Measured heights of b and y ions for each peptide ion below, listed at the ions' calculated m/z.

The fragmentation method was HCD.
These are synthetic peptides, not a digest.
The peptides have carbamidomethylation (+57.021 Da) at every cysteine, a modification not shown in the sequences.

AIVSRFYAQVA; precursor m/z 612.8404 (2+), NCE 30
185.1284	330	b2
189.1234	300	y2
284.1969	50	b3
317.1819	20	y3
388.2191	20	y4
419.2345	20	b7++
454.7531	80	b8++
518.7823	80	b9++
527.3300	50	b5
568.3166	60	b10++
674.3984	70	b6
837.4617	240	b7
854.4519	30	y7
908.4988	410	b8
941.4839	110	y8
1036.5575	999	b9
1040.5524	220	y9

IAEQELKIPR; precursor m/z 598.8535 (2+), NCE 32
175.1190	120	y1
185.1284	450	b2
272.1717	689	y2
313.7210	20	y5++
314.1711	130	b3
378.2423	20	y6++
385.2558	390	y3
442.2716	190	y7++
506.7929	549	y8++
513.3508	440	y4
542.3115	999	y9++
571.2722	160	b5
626.4348	519	y5
684.3563	60	b6
755.4774	440	y6
812.4512	60	b7
883.5359	340	y7
925.5353	100	b8
1012.5786	350	y8
1022.5881	10	b9
1083.6157	150	y9

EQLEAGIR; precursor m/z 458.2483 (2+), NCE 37
175.1190	390	y1
258.1085	200	b2
288.2030	50	y2
345.2245	370	y3
371.1925	70	b3
416.2616	999	y4
545.3042	829	y5
658.3882	759	y6
786.4468	20	y7

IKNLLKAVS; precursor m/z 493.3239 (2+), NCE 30
106.0499	170	y1
205.1183	170	y2
242.1863	609	b2
356.2292	210	b3
391.2683	100	b7++
404.2504	360	y4
436.7818	999	y8++
440.8026	480	b8++
469.3133	230	b4
517.3344	280	y5
582.3973	170	b5
630.4185	190	y6
710.4923	90	b6
744.4614	769	y7
781.5294	180	b7
872.5564	110	y8
880.5978	70	b8

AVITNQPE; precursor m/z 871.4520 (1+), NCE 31
148.0604	110	y1
171.1128	400	b2
245.1132	999	y2
284.1969	450	b3
373.1718	140	y3
385.2445	430	b4
499.2875	350	b5
627.3461	739	b6

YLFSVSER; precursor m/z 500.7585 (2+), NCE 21
175.1190	10	y1
277.1547	470	b2
362.6848	70	y6++
391.1936	80	y3
419.2269	20	y7++
424.2231	60	b3
490.2620	70	y4
511.2551	20	b4
577.2940	250	y5
724.3624	999	y6
837.4465	60	y7

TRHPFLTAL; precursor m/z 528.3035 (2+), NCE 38
132.1019	320	y1
203.1390	270	y2
246.6375	70	b4++
258.1561	320	b2
304.1867	50	y3
320.1717	579	b5++
376.7137	210	b6++
395.2150	999	b3
427.2376	100	b7++
462.7561	40	b8++
492.2677	70	b4
639.3362	709	b5
752.4202	280	b6
853.4679	80	b7
924.5050	60	b8

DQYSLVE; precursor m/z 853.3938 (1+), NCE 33
148.0604	20	y1
244.0928	999	b2
247.1288	110	y2
407.1561	250	b3
494.1881	150	b4
607.2722	30	b5